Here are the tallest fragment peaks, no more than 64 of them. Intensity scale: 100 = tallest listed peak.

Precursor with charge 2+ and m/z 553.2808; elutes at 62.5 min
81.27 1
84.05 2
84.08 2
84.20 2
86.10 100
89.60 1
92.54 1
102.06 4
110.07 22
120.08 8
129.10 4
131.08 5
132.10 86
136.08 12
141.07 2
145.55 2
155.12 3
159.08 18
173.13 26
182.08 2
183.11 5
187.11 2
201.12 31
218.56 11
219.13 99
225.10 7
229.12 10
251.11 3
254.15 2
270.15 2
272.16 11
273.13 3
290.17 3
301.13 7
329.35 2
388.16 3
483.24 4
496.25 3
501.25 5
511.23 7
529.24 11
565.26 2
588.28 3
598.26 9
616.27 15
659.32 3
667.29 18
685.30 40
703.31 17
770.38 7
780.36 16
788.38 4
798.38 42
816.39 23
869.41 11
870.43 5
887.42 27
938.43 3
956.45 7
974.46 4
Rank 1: EVYHSSLASL
Confidence: confident, 99%
Next best: none in contention
Formula: C49H76N12O17
Bond coverage: 7 of 9
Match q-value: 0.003
Taxon: Homo sapiens
Order not fixed by the main ion series: E1-V2, Y3-H4
Annotation: [(84.05, "E-H2O immonium"), (86.10, "L/I immonium"), (102.06, "a(1)"), (110.07, "H immonium"), (131.08, "int AS-CO"), (132.10, "y(1)"), (136.08, "Y immonium"), (141.07, "int AS-H2O"), (159.08, "int AS"), (201.12, "a(2)"), (219.13, "y(2)"), (225.10, "int HS"), (229.12, "b(2)"), (272.16, "y(3)-H2O"), (273.13, "int YH-CO"), (290.17, "y(3)"), (301.13, "int YH"), (388.16, "int YHS"), (501.25, "a(4)"), (511.23, "b(4)-H2O"), (529.24, "b(4)"), (588.28, "a(5)"), (598.26, "b(5)-H2O"), (616.27, "b(5)"), (685.30, "b(6)-H2O"), (703.31, "b(6)"), (798.38, "b(7)-H2O"), (816.39, "b(7)"), (869.41, "b(8)-H2O"), (887.42, "b(8)"), (956.45, "b(9)-H2O"), (974.46, "b(9)")]

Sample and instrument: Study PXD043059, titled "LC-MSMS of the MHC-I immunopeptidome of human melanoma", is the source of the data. The biological material was derived from Homo sapiens. Recorded for this sample: extract: MHC class I immunoprecipitated peptides. Data were acquired on peptides that had not been treated with a protease. Instrument of acquisition: orbitrap.